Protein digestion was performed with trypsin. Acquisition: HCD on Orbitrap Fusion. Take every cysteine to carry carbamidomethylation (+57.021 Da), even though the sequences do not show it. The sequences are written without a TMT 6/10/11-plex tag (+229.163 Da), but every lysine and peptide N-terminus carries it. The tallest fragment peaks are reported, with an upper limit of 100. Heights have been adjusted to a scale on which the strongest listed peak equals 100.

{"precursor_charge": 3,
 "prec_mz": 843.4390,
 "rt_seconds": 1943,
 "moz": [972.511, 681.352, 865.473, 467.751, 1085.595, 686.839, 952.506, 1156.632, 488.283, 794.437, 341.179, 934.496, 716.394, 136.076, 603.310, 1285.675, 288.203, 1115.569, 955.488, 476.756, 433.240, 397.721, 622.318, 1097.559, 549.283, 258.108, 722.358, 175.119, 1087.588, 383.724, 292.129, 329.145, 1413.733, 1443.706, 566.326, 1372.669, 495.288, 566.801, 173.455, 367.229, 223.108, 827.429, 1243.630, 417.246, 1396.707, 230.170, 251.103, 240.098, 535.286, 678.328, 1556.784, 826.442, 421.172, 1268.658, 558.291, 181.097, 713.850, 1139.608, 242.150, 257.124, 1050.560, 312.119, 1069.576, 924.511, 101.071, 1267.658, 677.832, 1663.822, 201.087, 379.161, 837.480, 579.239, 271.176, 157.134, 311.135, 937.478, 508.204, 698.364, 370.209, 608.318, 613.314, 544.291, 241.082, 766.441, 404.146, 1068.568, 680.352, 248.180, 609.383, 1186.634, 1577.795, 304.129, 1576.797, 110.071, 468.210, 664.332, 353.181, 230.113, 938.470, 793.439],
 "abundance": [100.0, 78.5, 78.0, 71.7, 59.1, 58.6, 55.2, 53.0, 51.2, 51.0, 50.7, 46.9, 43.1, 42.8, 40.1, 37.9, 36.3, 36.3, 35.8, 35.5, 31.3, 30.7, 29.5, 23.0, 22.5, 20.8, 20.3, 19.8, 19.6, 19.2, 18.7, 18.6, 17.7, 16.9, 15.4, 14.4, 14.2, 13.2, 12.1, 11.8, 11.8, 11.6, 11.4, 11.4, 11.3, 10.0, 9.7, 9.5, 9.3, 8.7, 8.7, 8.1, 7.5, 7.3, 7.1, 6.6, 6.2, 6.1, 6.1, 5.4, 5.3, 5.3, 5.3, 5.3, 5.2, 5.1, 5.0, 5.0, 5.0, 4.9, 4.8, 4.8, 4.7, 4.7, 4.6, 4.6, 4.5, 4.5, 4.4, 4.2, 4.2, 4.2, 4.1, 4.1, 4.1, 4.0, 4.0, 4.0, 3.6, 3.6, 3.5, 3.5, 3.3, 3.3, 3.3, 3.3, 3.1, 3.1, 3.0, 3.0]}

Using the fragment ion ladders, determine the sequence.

Given a precursor m/z of 843.4390 and a charge of 3+, the neutral mass equals 2527.295 Da.

y series from the C-terminal end, starting value H2O + H+ (19.018):
y1 175.119: +156.101 = R
y2 288.203: +113.084 = L/I
y3 417.246: +129.043 = E
y4 488.283: +71.037 = A
y5 603.310: +115.027 = D
y6 716.394: +113.084 = L/I
y8 972.511: +256.117 = tentatively Q + Q
y9 1085.595: +113.084 = L/I
y10 1156.632: +71.037 = A
y11 1285.675: +129.043 = E
y12 1413.733: +128.058 = Q
y13 1576.797: +163.064 = Y
y14 1663.822: +87.025 = S
Last y -> MH+ (whole peptide): 864.48 = a gap (residues unknown)

b ladder from the N-terminus, baseline proton = 1.007:
b1 367.229: +366.222 = H with the terminal +229.16
b2 495.288: +128.059 = Q
b3 566.326: +71.038 = A
b4 681.352: +115.026 = D
b5 794.437: +113.085 = L/I
b6 865.473: +71.036 = A
b7 952.506: +87.033 = S
b8 1115.569: +163.063 = Y
b9 1243.630: +128.061 = Q
b10 1372.669: +129.039 = E
b11 1443.706: +71.037 = A
b12 1556.784: +113.078 = L/I

So far the sequence reads HQADLASYQEAL{256.117}LDAELR, with masses in place of the unread parts. L = Leu or Ile.

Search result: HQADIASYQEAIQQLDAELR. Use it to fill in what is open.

256.117 = QQ (calculated 256.117)
The whole peptide comes to 2527.287 Da, against 2527.295 measured.

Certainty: near certain, 99%
Assignments:
101.07  imm(Q)
110.07  imm(H)
136.08  imm(Y)
175.12  y1
201.09  internal EA
223.11  internal SY-28
230.11  internal QE-28
230.17  tag ion
240.10  internal QE-18
242.15  internal IQ
251.10  internal SY
257.12  internal QQ
258.11  internal QE
271.18  y2-17
288.20  y2
292.13  internal YQ
311.14  internal QEA-18
329.15  internal QEA
341.18  b4^2
367.23  b1
370.21  internal IQQ
379.16  internal SYQ
397.72  b5^2
417.25  y3
421.17  internal YQE
433.24  b6^2
467.75  b7-18^2
476.76  b7^2
488.28  y4
495.29  b2
508.20  internal SYQE
549.28  b8-18^2
558.29  b8^2
566.33  b3
603.31  y5
613.31  b9-18^2
622.32  b9^2
677.83  b10-18^2
678.33  b10-17^2
681.35  b4
686.84  b10^2
698.36  y12-18^2
713.85  b11-17^2
716.39  y6
722.36  b11^2
766.44  a5
794.44  b5
826.44  y7-18
827.43  y7-17
837.48  a6
865.47  b6
924.51  a7
934.50  b7-18
952.51  b7
955.49  y8-17
972.51  y8
1068.57  y9-17
1069.58  y9-17+i
1085.60  y9
1097.56  b8-18
1115.57  b8
1139.61  y10-17
1156.63  y10
1243.63  b9
1267.66  y11-18
1268.66  y11-17
1285.68  y11
1372.67  b10
1396.71  y12-17
1413.73  y12
1443.71  b11
1556.78  b12
1576.80  y13
1577.80  y13+i
1663.82  y14